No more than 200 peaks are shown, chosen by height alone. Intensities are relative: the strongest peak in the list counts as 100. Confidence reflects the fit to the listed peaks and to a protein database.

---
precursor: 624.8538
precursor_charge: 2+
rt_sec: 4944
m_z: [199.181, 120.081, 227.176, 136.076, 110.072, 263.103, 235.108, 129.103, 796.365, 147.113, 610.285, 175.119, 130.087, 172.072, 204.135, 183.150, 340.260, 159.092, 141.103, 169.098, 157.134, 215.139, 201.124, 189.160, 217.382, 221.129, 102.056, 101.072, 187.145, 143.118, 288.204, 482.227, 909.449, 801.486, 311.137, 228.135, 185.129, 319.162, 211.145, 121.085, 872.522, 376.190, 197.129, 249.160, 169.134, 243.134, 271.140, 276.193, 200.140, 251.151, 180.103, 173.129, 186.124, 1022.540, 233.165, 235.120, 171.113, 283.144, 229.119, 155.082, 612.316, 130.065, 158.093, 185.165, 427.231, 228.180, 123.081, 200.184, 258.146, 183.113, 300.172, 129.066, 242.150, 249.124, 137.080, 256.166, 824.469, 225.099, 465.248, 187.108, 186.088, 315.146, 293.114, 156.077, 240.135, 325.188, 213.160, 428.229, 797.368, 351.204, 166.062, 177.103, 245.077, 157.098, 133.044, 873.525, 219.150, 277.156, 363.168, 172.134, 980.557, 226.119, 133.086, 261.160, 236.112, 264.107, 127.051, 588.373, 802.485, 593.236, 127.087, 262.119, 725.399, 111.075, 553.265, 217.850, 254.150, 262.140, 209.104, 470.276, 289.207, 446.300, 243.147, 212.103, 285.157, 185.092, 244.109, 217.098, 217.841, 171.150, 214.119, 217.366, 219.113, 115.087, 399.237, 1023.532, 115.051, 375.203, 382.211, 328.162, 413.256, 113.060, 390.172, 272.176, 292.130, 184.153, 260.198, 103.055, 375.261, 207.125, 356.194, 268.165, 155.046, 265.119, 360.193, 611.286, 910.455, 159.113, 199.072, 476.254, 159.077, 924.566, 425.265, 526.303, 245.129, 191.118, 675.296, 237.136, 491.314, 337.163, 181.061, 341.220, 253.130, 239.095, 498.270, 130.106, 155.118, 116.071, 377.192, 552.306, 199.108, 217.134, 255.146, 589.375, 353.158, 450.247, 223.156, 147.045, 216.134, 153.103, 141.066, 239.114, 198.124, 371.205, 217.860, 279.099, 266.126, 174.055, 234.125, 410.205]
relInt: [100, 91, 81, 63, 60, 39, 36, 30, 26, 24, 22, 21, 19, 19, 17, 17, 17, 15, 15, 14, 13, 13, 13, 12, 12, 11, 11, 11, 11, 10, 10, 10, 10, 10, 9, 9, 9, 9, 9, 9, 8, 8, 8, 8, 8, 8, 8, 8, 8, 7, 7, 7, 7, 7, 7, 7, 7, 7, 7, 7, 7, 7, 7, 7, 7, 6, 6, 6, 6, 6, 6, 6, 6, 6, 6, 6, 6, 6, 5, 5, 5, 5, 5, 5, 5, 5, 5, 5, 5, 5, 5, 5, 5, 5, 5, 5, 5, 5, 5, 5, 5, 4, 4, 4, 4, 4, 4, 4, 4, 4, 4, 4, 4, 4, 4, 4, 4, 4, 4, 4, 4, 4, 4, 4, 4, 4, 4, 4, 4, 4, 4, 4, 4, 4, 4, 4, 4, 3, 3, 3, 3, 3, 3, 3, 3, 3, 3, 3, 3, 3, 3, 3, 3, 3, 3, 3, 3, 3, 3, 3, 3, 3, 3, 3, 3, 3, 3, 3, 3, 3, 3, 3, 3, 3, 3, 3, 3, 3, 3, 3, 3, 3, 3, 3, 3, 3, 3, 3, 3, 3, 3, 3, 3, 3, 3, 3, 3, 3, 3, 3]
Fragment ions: 147.113 y1 | 204.135 y2 | 319.162 y3 | 482.227 y4 | 553.265 y5 | 610.285 y6 | 796.365 y7 | 909.449 y8 | 1022.540 y9 | 227.176 b2 | 340.260 b3 | 129.103 y1-H2O | 130.087 y1-NH3 | 186.124 y2-H2O | 187.108 y2-NH3 | 390.172 y7-NH3^2 | 199.181 a2 | 292.130 internal-GAY | 315.146 internal-WGA | 413.256 internal-IIW | 428.229 internal-IWGA | 470.276 internal-IIWG | 136.076 Y immonium | 159.092 W immonium | 130.106 y1-H2O isotope | 137.080 Y immonium isotope | 200.184 a2 isotope | 228.180 b2 isotope | 611.286 y6 isotope | 797.368 y7 isotope | 910.455 y8 isotope
Matches:
1. LIIIWGAYDGK (0.99)
Mods: none; Formula: C61H93N13O15; Explained intensity: 32%; Backbone bonds with an ion: 9 of 10; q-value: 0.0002; Protein match: WD repeat-containing protein 5B (WDR5B, Q86VZ2); Location: 64-74; Taxon: Homo sapiens; Precursor neutral mass: 1247.693 Da; Residues the ladder does not order: none
Probable second peptide in the scan: GNVGVVLFNFGK, 2+, precursor 625.85. Ions: 172.072 b2 | 271.140 b3 | 328.162 b4 | 351.204 y3 | 427.231 b5 | 465.248 y4 | 526.303 b6 | 612.316 y5 | 725.399 y6 | 824.469 y7 | 980.557 y9

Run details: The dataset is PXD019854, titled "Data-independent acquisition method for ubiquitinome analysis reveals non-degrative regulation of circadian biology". The biological source of the sample is Homo sapiens. Conditions of this sample: strain: U2OS; material: cells; treatment: MG132 (proteasome inhibitor); dose: 10 µM; time: 4 h; medium: DMEM with 10% fetal bovine serum; extract: diGly (K-ε-GG) antibody enrichment; fraction: pool P1. Proteins were digested with trypsin. Instrument = Q Exactive; fragmentation = HCD.